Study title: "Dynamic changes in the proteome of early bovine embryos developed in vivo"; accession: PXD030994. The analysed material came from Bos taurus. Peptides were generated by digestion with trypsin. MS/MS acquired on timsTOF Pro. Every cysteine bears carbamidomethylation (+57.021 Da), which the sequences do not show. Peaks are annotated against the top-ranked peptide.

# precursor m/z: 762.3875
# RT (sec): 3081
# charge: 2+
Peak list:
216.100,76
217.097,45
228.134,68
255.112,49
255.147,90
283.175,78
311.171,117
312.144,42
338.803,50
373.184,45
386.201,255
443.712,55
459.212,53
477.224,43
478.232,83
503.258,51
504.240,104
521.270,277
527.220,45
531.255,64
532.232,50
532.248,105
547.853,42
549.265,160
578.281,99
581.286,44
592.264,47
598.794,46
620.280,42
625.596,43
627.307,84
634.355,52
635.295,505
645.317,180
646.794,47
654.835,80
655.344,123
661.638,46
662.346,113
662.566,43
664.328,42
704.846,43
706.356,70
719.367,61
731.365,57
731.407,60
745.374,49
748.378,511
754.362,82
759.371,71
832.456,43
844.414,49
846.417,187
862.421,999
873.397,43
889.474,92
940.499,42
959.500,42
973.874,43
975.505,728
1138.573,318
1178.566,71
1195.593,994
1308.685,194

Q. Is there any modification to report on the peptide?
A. No reportable modification.

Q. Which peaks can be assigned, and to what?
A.
477.224,y4
578.281,y5
635.295,y6
748.378,y7
862.421,y8
975.505,y9
1138.573,y10
1195.593,y11
1308.685,y12
654.835,y12++
216.100,b2
386.201,b4
549.265,b5
662.346,b6
889.474,b8
459.212,y4-H2O
844.414,y8-H2O
1178.566,y11-NH3
311.171,b3-H2O
531.255,b5-H2O
532.232,b5-NH3
645.317,b6-NH3
759.371,b7-NH3
521.270,a5
634.355,a6
228.134,IN internal

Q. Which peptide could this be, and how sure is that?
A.
1. NTLGYINLGTSENK | 99%

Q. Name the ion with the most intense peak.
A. The peak at m/z 862.421 comes from y8, that is, the last 8 residues (NLGTSENK), charge 1+.